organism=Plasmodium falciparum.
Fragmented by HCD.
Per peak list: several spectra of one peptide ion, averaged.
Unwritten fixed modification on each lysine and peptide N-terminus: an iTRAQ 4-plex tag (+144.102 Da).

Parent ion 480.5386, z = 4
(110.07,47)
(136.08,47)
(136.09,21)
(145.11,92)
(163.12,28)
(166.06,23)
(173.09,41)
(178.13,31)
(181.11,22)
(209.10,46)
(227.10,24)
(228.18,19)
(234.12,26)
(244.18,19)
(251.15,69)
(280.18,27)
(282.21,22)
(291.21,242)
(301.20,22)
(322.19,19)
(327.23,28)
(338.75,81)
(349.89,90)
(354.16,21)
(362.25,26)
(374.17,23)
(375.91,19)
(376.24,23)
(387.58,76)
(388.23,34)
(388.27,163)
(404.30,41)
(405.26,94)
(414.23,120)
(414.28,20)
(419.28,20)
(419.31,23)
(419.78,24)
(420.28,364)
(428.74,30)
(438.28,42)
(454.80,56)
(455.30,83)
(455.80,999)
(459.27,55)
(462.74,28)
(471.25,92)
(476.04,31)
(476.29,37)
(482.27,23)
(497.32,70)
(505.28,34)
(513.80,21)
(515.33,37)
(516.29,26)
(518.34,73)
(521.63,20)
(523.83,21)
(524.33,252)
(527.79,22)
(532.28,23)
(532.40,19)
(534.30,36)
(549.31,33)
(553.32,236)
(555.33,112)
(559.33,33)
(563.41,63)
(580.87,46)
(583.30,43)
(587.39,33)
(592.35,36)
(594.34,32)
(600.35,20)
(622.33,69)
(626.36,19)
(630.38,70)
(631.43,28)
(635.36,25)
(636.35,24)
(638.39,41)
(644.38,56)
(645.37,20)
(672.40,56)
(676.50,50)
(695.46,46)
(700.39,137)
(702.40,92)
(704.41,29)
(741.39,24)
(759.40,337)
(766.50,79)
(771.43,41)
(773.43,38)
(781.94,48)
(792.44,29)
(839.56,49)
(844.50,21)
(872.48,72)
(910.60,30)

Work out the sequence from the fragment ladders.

A precursor at m/z 480.5386 with charge 4+ means a neutral mass of 1918.125 Da.

y series | from C-terminus | start H2O + H+ (19.018):
y1 291.21: +272.19 = K(+144.10)
y2 563.41: +272.20 = K(+144.10)
y3 676.50: +113.09 = L/I
y4 839.56: +163.06 = Y
y5 910.60: +71.04 = A
End of the y ladder to MH+: 1008.53 = a stretch that the mass alone does not identify

b series | from N-terminus | start H+ (1.007):
b1 244.18: +243.17 = V with the terminal +144.10
b3 414.28: +170.10 = a gap, perhaps A + V, or G + L/I
b4 515.33: +101.05 = T
b5 644.38: +129.05 = E
b6 759.40: +115.02 = D
b7 872.48: +113.08 = L/I

Across the two ladders, b 872.48 to the complement of y 910.60: 137.06 = H

Together the steps give V{170.10}TEDLHAYLKK, with each open stretch written as its mass. Read L as L or I.

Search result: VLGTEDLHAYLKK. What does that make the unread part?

LG accounts for the 170.10 gap (calc. 170.106).
The peptide's calculated mass is 1918.125 Da.

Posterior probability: 99%
Labelled peaks: imm H (110.07), imm Y (136.08), cleaved tag (145.11), internal HA-CO (181.11), internal HA (209.10), b1 (244.18), internal LH (251.15), y2(2+) (282.21), y1 (291.21), internal LHA (322.19), y3(2+) (338.75), y6(3+) (349.89), y7(3+) (387.58), b3 (414.28), y4(2+) (420.28), y5(2+) (455.80), parent-H2O(4+) (476.04), parent-H2O(4+) 13C (476.29), b4-H2O (497.32), b8(2+) (505.28), b4 (515.33), y11(3+) (521.63), y6(2+) (524.33), y12(3+) (559.33), y2 (563.41), y7(2+) (580.87), b10(2+) (622.33), b5-H2O (626.36), y8(2+) (638.39), b5 (644.38), b5 13C (645.37), y3 (676.50), b6-H2O (741.39), b6 (759.40), y11-NH3(2+) (773.43), y11(2+) (781.94), y4 (839.56), a7 (844.50), b7 (872.48), y5 (910.60)